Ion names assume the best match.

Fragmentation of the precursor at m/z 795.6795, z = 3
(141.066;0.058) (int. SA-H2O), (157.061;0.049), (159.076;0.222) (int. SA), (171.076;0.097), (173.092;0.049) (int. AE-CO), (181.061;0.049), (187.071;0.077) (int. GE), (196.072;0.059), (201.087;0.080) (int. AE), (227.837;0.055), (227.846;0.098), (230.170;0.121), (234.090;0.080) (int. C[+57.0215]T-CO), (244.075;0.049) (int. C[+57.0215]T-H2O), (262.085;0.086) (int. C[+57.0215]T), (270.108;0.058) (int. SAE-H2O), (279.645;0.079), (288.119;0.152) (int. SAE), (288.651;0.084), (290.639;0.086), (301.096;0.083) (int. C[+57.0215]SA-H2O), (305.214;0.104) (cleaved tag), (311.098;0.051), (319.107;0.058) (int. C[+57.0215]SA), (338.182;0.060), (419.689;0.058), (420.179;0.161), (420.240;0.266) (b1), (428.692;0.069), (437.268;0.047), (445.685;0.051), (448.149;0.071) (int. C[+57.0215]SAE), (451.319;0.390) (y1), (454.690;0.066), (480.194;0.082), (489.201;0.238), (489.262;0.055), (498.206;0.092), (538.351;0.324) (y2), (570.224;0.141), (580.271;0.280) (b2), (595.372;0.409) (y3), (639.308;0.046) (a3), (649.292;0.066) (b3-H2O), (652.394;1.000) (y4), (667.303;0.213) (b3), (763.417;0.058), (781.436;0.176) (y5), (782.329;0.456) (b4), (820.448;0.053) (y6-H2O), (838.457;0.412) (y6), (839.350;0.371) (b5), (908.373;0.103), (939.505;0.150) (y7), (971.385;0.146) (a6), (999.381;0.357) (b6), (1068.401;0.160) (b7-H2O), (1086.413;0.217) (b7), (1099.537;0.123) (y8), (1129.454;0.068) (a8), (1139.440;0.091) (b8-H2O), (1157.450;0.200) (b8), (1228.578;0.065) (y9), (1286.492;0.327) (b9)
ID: [+304.2071]-DC[+57.0215]SN[+0.9840]GC[+57.0215]SAEC[+57.0215]TGEGGSK[+304.2071]
How sure: confident
PTMs: a TMTpro tag on the N-terminus, carbamidomethylation on C2, deamidation on N4, carbamidomethylation on C6, carbamidomethylation on C10 and a TMTpro tag on K17; Formula: C79[13C]14H151N23[15N]4O39S3; Monoisotopic mass: 2384.0176 Da; Error: -0.4 ppm; Explained intensity: 78%; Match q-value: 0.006; From protein: Branched-chain-amino-acid aminotransferase, cytosolic (BCAT1, P54687); Residues the ladder does not order: none

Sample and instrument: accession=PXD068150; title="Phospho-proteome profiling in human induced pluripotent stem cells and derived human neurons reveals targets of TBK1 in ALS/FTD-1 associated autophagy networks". The sample is from Homo sapiens. Recorded for this sample: method: TMTpro 18-plex, Orbitrap HCD MS2. The peptides result from digestion with trypsin. Which fragmentation method? HCD.